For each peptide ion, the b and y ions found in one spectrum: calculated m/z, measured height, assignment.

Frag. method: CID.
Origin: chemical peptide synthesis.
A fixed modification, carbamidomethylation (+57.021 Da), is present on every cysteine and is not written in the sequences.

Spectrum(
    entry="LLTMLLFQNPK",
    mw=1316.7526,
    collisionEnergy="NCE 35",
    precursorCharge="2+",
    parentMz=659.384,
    peakList=[(227.175, 60, "b2"), (244.166, 101, "y2"), (328.223, 98, "b3"), (358.208, 490, "y3"), (430.255, 14, "y7++"), (459.264, 112, "b4"), (486.267, 322, "y4"), (546.299, 211, "y9++"), (572.348, 308, "b5"), (602.842, 23, "y10++"), (633.336, 999, "y5"), (685.432, 366, "b6"), (746.420, 660, "y6"), (832.500, 149, "b7"), (859.504, 276, "y7"), (960.559, 361, "b8"), (990.544, 112, "y8"), (1074.602, 143, "b9"), (1091.592, 247, "y9"), (1171.654, 8, "b10"), (1204.676, 3, "y10")]
)

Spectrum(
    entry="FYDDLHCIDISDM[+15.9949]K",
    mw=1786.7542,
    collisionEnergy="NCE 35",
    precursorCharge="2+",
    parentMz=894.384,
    peakList=[(294.148, 340, "y2"), (311.139, 38, "b2"), (409.175, 44, "y3"), (426.166, 30, "b3"), (476.187, 12, "b7++"), (496.207, 317, "y4"), (541.193, 168, "b4"), (567.750, 119, "y9++"), (609.291, 537, "y5"), (624.292, 83, "y10++"), (654.277, 108, "b5"), (681.805, 223, "y11++"), (690.300, 13, "b11++"), (724.318, 334, "y6"), (739.319, 381, "y12++"), (791.336, 502, "b6"), (820.850, 57, "y13++"), (821.332, 73, "b13++"), (837.402, 220, "y7"), (951.367, 223, "b7"), (997.433, 598, "y8"), (1064.451, 398, "b8"), (1134.492, 565, "y9"), (1179.478, 817, "b9"), (1247.576, 191, "y10"), (1292.562, 555, "b10"), (1362.603, 84, "y11"), (1379.594, 71, "b11"), (1477.630, 75, "y12"), (1494.621, 999, "b12"), (1640.693, 6, "y13"), (1641.656, 50, "b13")]
)

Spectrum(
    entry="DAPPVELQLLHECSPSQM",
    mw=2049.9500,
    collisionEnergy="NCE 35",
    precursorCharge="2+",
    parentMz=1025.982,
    peakList=[(284.124, 1, "b3"), (365.149, 18, "y3"), (381.177, 4, "b4"), (462.202, 464, "y4"), (480.245, 25, "b5"), (549.234, 217, "y5"), (601.271, 4, "y10++"), (607.332, 9, "b11++"), (609.288, 66, "b6"), (665.300, 14, "y11++"), (709.264, 51, "y6"), (721.842, 3, "y12++"), (722.372, 86, "b7"), (786.363, 16, "y13++"), (795.385, 39, "b14++"), (835.897, 30, "y14++"), (838.307, 63, "y7"), (850.430, 93, "b8"), (884.424, 21, "y15++"), (887.427, 104, "b16++"), (932.950, 16, "y16++"), (951.457, 502, "b17++"), (963.515, 146, "b9"), (968.469, 70, "y17++"), (975.366, 398, "y8"), (1076.599, 233, "b10"), (1088.450, 204, "y9"), (1201.534, 197, "y10"), (1213.658, 124, "b11"), (1329.593, 102, "y11"), (1342.700, 111, "b12"), (1442.677, 129, "y12"), (1502.731, 457, "b13"), (1571.719, 274, "y13"), (1589.763, 999, "b14"), (1670.788, 9, "y14"), (1686.816, 7, "b15"), (1767.840, 53, "y15"), (1773.848, 77, "b16"), (1864.893, 3, "y16"), (1901.906, 1, "b17")]
)

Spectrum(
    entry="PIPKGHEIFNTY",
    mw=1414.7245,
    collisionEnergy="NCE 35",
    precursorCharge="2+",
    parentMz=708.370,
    peakList=[(211.144, 28, "b2"), (283.129, 36, "y2"), (308.197, 5, "b3"), (380.211, 20, "b7++"), (397.172, 35, "y3"), (436.292, 11, "b4"), (462.217, 15, "y7++"), (493.313, 15, "b5"), (510.287, 46, "b9++"), (544.240, 110, "y4"), (554.775, 8, "y9++"), (567.309, 112, "b10++"), (603.301, 999, "y10++"), (617.833, 510, "b11++"), (630.372, 55, "b6"), (657.324, 45, "y5"), (659.843, 38, "y11++"), (759.415, 67, "b7"), (872.499, 116, "b8"), (923.426, 55, "y7"), (980.447, 62, "y8"), (1019.567, 65, "b9"), (1108.542, 16, "y9"), (1133.610, 27, "b10"), (1205.595, 328, "y10"), (1234.658, 11, "b11"), (1318.679, 4, "y11")]
)

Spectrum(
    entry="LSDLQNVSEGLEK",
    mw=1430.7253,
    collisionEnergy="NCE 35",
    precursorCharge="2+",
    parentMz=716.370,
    peakList=[(201.123, 4, "b2"), (276.155, 49, "y2"), (316.150, 171, "b3"), (381.206, 1, "y7++"), (389.239, 29, "y3"), (429.234, 97, "b4"), (438.227, 4, "y8++"), (446.261, 194, "y4"), (502.256, 42, "y9++"), (557.293, 197, "b5"), (558.798, 61, "y10++"), (575.304, 142, "y5"), (616.312, 97, "y11++"), (659.828, 75, "y12++"), (662.336, 999, "y6"), (671.336, 73, "b6"), (761.404, 233, "y7"), (770.404, 269, "b7"), (857.436, 61, "b8"), (875.447, 725, "y8"), (986.479, 165, "b9"), (1003.505, 499, "y9"), (1043.500, 24, "b10"), (1116.589, 100, "y10"), (1156.584, 79, "b11"), (1231.616, 115, "y11"), (1285.627, 78, "b12"), (1318.649, 20, "y12")]
)

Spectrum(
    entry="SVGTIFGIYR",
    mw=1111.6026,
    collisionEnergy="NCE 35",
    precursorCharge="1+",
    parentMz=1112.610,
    peakList=[(338.182, 176, "y2"), (345.177, 173, "b4"), (451.266, 195, "y3"), (458.261, 568, "b5"), (508.288, 999, "y4"), (605.329, 17, "b6"), (655.356, 989, "y5"), (662.351, 224, "b7"), (768.440, 801, "y6"), (775.435, 342, "b8"), (869.488, 411, "y7"), (926.509, 851, "y8"), (938.498, 155, "b9"), (1025.578, 265, "y9")]
)

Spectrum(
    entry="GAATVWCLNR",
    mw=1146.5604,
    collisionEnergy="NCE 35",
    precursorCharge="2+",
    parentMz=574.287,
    peakList=[(175.119, 17, "y1"), (200.103, 19, "b3"), (289.162, 114, "y2"), (301.151, 66, "b4"), (374.682, 18, "y5++"), (400.219, 266, "b5"), (402.246, 89, "y3"), (424.216, 9, "y6++"), (474.740, 75, "y7++"), (510.258, 161, "y8++"), (545.777, 5, "y9++"), (562.277, 233, "y4"), (586.298, 66, "b6"), (746.329, 43, "b7"), (748.356, 999, "y5"), (847.424, 189, "y6"), (859.413, 85, "b8"), (948.472, 84, "y7"), (973.456, 38, "b9"), (1019.509, 11, "y8")]
)

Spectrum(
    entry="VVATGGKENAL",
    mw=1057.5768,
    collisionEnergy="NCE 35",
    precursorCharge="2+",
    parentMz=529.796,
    peakList=[(199.144, 383, "b2"), (203.139, 33, "y2"), (270.181, 174, "b3"), (287.663, 1, "y5++"), (307.187, 1, "b7++"), (316.174, 1, "y6++"), (317.182, 10, "y3"), (344.685, 9, "y7++"), (371.229, 200, "b4"), (395.209, 11, "y8++"), (428.250, 149, "b5"), (428.730, 149, "b9++"), (430.727, 187, "y9++"), (446.225, 34, "y4"), (464.248, 607, "b10++"), (480.261, 31, "y10++"), (485.272, 40, "b6"), (574.320, 22, "y5"), (613.367, 24, "b7"), (631.341, 178, "y6"), (688.362, 482, "y7"), (742.409, 25, "b8"), (789.410, 391, "y8"), (856.452, 68, "b9"), (860.447, 999, "y9"), (927.489, 166, "b10"), (959.516, 15, "y10")]
)

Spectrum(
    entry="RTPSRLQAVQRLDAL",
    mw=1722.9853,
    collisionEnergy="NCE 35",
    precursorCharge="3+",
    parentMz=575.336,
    peakList=[(178.108, 1, "b3++"), (203.139, 34, "y2"), (221.624, 1, "b4++"), (258.156, 41, "b2"), (294.179, 5, "y5++"), (299.675, 155, "b5++"), (318.166, 11, "y3"), (355.209, 23, "b3"), (356.217, 24, "b6++"), (358.208, 10, "y6++"), (420.246, 105, "b7++"), (431.250, 11, "y4"), (442.241, 126, "b4"), (443.261, 65, "y8++"), (455.764, 119, "b8++"), (505.299, 235, "b9++"), (507.291, 36, "y9++"), (563.833, 397, "y10++"), (569.328, 775, "b10++"), (587.351, 67, "y5"), (598.342, 5, "b5"), (641.883, 27, "y11++"), (647.379, 40, "b11++"), (685.399, 37, "y12++"), (703.921, 36, "b12++"), (711.426, 25, "b6"), (715.410, 215, "y6"), (733.926, 543, "y13++"), (761.434, 21, "b13++"), (784.449, 999, "y14++"), (814.478, 208, "y7"), (839.485, 5, "b7"), (885.515, 207, "y8"), (910.522, 4, "b8"), (1009.590, 2, "b9"), (1013.574, 53, "y9"), (1126.658, 68, "y10"), (1137.649, 4, "b10"), (1369.791, 1, "y12"), (1406.834, 1, "b12")]
)

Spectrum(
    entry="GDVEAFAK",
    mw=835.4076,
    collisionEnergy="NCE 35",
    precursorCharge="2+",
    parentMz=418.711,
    peakList=[(147.113, 51, "y1"), (173.056, 193, "b2"), (218.150, 86, "y2"), (272.124, 248, "b3"), (283.153, 3, "y5++"), (332.687, 870, "y6++"), (365.218, 167, "y3"), (390.200, 163, "y7++"), (401.167, 282, "b4"), (436.255, 611, "y4"), (472.204, 86, "b5"), (565.298, 999, "y5"), (619.272, 72, "b6"), (664.366, 605, "y6"), (690.309, 97, "b7"), (779.393, 1, "y7")]
)

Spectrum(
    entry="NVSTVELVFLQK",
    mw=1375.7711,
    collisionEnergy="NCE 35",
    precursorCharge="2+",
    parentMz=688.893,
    peakList=[(214.119, 106, "b2"), (275.171, 63, "y2"), (301.151, 20, "b3"), (374.242, 3, "y6++"), (388.255, 214, "y3"), (402.198, 19, "b4"), (438.763, 3, "y7++"), (488.297, 2, "y8++"), (501.267, 75, "b5"), (535.324, 999, "y4"), (582.337, 74, "y10++"), (630.309, 83, "b6"), (634.392, 289, "y5"), (743.393, 130, "b7"), (747.476, 142, "y6"), (842.462, 635, "b8"), (876.519, 486, "y7"), (975.587, 185, "y8"), (989.530, 198, "b9"), (1076.635, 161, "y9"), (1102.614, 122, "b10"), (1163.667, 789, "y10"), (1230.673, 179, "b11"), (1262.735, 1, "y11")]
)

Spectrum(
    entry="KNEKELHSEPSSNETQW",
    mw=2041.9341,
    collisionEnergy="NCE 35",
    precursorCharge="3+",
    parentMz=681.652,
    peakList=[(205.097, 29, "y1"), (243.145, 1, "b2"), (315.166, 27, "b5++"), (333.156, 17, "y2"), (371.708, 4, "b6++"), (372.188, 3, "b3"), (434.203, 9, "y3"), (440.238, 25, "b7++"), (483.754, 12, "b8++"), (500.283, 3, "b4"), (548.275, 63, "b9++"), (563.246, 8, "y4"), (596.801, 9, "b10++"), (629.325, 10, "b5"), (640.318, 11, "b11++"), (651.273, 6, "y11++"), (683.833, 1, "b12++"), (707.815, 2, "y12++"), (740.855, 54, "b13++"), (742.409, 6, "b6"), (764.321, 3, "y6"), (772.337, 2, "y13++"), (805.376, 184, "b14++"), (836.384, 3, "y14++"), (851.353, 1, "y7"), (855.900, 237, "b15++"), (879.468, 3, "b7"), (900.905, 4, "y15++"), (919.929, 999, "b16++"), (948.406, 22, "y8"), (957.927, 28, "y16++"), (966.500, 2, "b8"), (1077.448, 5, "y9"), (1095.543, 4, "b9"), (1164.480, 6, "y10"), (1192.596, 1, "b10"), (1301.539, 1, "y11"), (1366.660, 1, "b12"), (1414.623, 1, "y12"), (1710.793, 1, "b15")]
)

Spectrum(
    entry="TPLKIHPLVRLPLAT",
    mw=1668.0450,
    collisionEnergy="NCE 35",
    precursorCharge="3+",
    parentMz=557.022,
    peakList=[(191.103, 20, "y2"), (199.108, 16, "b2"), (277.189, 1, "b5++"), (304.187, 2, "y3"), (312.192, 21, "b3"), (335.716, 2, "y6++"), (345.719, 23, "b6++"), (385.250, 1, "y7++"), (394.245, 17, "b7++"), (401.239, 24, "y4"), (440.287, 27, "b4"), (441.792, 27, "y8++"), (450.787, 108, "b8++"), (490.319, 594, "y9++"), (500.321, 27, "b9++"), (514.324, 16, "y5"), (578.372, 31, "b10++"), (615.390, 52, "y11++"), (634.914, 85, "b11++"), (670.425, 35, "y6"), (679.438, 109, "y12++"), (683.440, 5, "b12++"), (690.430, 368, "b6"), (735.980, 260, "y13++"), (739.982, 506, "b13++"), (769.493, 165, "y7"), (775.501, 999, "b14++"), (784.506, 96, "y14++"), (787.482, 2, "b7"), (882.577, 19, "y8"), (900.567, 1, "b8"), (979.630, 63, "y9"), (999.635, 8, "b9"), (1116.689, 7, "y10"), (1229.773, 1, "y11"), (1268.820, 1, "b11")]
)